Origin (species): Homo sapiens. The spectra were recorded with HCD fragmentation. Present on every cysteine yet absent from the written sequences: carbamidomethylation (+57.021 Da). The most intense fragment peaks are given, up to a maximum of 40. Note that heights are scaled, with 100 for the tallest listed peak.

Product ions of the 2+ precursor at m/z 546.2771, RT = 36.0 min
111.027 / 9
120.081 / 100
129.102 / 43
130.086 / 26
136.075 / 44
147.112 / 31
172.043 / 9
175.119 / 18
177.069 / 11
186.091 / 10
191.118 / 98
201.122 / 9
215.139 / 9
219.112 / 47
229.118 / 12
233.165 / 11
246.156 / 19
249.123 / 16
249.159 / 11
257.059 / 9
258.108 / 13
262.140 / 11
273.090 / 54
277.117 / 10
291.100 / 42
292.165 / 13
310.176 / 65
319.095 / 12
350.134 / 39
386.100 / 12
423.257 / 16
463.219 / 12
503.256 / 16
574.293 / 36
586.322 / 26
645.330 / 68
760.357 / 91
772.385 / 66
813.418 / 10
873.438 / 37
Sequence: AFIDAAQEAR
Confidence in the match: 99%
Also possible: n/a
Molecular formula: C47H74N14O16 | Monoisotopic mass: 1090.5407 Da | Source protein: Glucosidase 2 subunit beta (PRKCSH, P14314) | Location: 365-374 | Protein's organism: Homo sapiens | Order not fixed by the main ion series: A1-F2, Q7-E8
Matched peaks:
- y(1), 175.119
- y(2), 246.156
- y(4), 503.256
- y(5), 574.293
- y(6), 645.330
- y(7), 760.357
- y(8), 873.438
- b(2), 219.112
- a(2), 191.118
- int(ID-28), 201.122
- int(ID), 229.118
- int(QE), 258.108
- Imm-F, 120.081